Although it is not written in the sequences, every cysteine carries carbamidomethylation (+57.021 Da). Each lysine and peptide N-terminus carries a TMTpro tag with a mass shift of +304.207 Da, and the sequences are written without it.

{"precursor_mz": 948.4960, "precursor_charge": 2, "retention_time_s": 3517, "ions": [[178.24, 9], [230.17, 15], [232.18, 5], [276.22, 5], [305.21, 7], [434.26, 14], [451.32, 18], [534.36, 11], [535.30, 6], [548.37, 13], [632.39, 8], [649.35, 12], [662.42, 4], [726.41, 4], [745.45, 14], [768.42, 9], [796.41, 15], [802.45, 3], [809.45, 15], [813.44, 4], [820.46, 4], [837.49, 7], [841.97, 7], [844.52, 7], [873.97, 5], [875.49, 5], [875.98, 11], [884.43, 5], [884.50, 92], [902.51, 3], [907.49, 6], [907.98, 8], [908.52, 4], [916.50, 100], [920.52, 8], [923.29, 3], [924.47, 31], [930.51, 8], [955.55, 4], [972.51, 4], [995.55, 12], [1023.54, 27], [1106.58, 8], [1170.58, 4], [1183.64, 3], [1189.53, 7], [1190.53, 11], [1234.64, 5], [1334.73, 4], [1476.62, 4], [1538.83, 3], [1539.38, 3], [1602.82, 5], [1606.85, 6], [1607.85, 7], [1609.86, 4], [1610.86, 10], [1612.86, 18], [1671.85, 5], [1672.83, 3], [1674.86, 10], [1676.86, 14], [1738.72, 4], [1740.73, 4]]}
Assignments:
451.32 y1 +K
726.41 y3 +QM[Oxidation]
972.51 y5 +VM[Oxidation]
434.26 b1 +E
535.30 b2 +T
649.35 b3 +N
796.41 b4 +F
924.47 b5 +Q
1023.54 b6 +V
1170.58 b7 +M[Oxidation]
534.36 y2-CH4SO
662.42 y3-CH4SO
809.45 y4-CH4SO
908.52 y5-CH4SO
1183.64 y7-CH4SO
1106.58 b7-CH4SO
1234.64 b8-CH4SO
768.42 a4
995.55 a6
916.50 precursor-CH4SO 2+
305.21 intact tag
Best hit: ETNFQVM[Oxidation]QM[Oxidation]K, firm
Formula: C69[13C]14H136N16[15N]4O25S2; Theoretical neutral mass: 1894.9778 Da; Precursor mass error: -0.2 ppm; Intensity explained: 45%; Backbone bonds with an ion: 8 of 9; Protein: Cytoskeleton-associated protein 5 (CKAP5, Q14008); Protein's organism: Homo sapiens; Neutral mass: 1894.977 Da

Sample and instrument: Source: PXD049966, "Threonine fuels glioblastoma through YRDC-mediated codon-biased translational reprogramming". The sample under study is from Homo sapiens. Sample conditions: strain: GSC456; material: glioblastoma stem cells; health: glioblastoma; fraction: 04. Proteolysis was carried out with trypsin. These are HCD spectra acquired on Orbitrap Fusion Lumos.